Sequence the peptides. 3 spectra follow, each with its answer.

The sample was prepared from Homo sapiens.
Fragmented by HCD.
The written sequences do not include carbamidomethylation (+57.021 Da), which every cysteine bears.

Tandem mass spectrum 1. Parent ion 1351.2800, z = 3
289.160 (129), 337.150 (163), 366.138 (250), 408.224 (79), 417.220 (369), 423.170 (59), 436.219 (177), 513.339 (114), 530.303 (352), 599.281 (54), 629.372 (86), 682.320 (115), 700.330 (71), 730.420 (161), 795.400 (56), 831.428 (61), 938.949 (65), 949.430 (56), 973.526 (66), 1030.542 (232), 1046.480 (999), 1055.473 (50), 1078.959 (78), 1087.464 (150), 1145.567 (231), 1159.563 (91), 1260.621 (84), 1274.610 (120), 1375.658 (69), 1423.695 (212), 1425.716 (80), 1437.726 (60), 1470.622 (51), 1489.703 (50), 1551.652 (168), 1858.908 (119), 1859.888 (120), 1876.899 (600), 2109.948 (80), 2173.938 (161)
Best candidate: SEMYLIQPDSSVKPYRVYCDMNTEN[+0.9840]GGWTVIQNR
Confidence: good, 90%
Calculated mass: 4050.8550 Da
From protein: Fibrinogen beta chain (FGB, P02675)
Measured neutral mass: 4050.818 Da
Interpreted peaks: {"289.160": "y2", "417.220": "y3", "423.170": "int. VYC", "530.303": "y4", "629.372": "y5", "730.420": "y6", "973.526": "y8", "1030.542": "y9", "1145.567": "y10", "1274.610": "y11", "1375.658": "y12", "1489.703": "y13"}

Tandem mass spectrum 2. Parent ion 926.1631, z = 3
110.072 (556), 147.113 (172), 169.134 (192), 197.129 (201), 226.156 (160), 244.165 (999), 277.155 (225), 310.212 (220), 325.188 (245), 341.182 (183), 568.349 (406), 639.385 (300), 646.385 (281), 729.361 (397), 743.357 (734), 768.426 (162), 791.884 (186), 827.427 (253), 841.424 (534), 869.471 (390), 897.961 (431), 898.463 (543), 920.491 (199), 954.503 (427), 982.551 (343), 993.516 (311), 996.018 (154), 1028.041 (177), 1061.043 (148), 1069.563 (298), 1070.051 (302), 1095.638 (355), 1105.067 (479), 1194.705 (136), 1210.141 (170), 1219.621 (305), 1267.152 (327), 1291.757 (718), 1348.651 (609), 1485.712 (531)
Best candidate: FYNELRVAPEEHPVLLTEAPLNPK
Confidence: firm, 99%
Calculated mass: 2775.4596 Da
Measured neutral mass: 2775.467 Da
Interpreted peaks: {"110.072": "imm(H)", "147.113": "y1", "169.134": "int. PV-CO", "197.129": "int. PV", "226.156": "y2-H2O", "244.165": "y2", "310.212": "int. PVL", "325.188": "int. PLN", "341.182": "y3-NH3", "568.349": "y5", "639.385": "y6", "646.385": "y12++", "743.357": "b12++", "768.426": "y7", "791.884": "b13++", "841.424": "b14++", "869.471": "y8", "897.961": "b15++", "898.463": "b15++ isotope", "920.491": "precursor-NH3+++", "954.503": "b16++", "982.551": "y9", "993.516": "b8", "996.018": "b17-H2O++", "1061.043": "b18-NH3++", "1069.563": "b18++", "1095.638": "y10", "1105.067": "b19++", "1194.705": "y11", "1210.141": "b21++", "1219.621": "b10", "1267.152": "b22++", "1291.757": "y12", "1348.651": "b11", "1485.712": "b12"}

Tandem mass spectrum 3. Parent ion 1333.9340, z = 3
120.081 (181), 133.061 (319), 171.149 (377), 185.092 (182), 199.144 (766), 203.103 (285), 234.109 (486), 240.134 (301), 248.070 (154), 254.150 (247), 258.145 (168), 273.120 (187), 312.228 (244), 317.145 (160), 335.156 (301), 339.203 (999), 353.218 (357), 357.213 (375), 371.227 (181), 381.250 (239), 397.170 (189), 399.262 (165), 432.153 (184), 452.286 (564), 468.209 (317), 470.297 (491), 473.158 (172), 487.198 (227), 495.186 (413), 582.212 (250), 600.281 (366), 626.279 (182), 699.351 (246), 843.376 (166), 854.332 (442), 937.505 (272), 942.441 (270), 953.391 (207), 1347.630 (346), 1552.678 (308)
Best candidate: VVISAPSPDAPMFVMGVNENDYNPGSMNIVSNASCTTN
Confidence: good, 90%
Calculated mass: 3998.7795 Da
From protein: Glyceraldehyde-3-phosphate dehydrogenase, testis-specific (GAPDHS, O14556)
Measured neutral mass: 3998.780 Da
Interpreted peaks: {"120.081": "imm(F)", "133.061": "y1", "171.149": "a2", "185.092": "int. PS", "199.144": "b2", "203.103": "int. TT", "234.109": "y2", "248.070": "int. SC", "273.120": "int. SNA", "312.228": "b3", "317.145": "y3-H2O", "335.156": "y3", "371.227": "int. VISA", "381.250": "b4-H2O", "397.170": "int. PSPD", "399.262": "b4", "452.286": "b5-H2O", "468.209": "int. PSPDA", "470.297": "b5", "487.198": "int. PGSMN", "495.186": "y4", "600.281": "int. PGSMNI", "854.332": "y8", "937.505": "b10", "953.391": "y9", "1552.678": "y15"}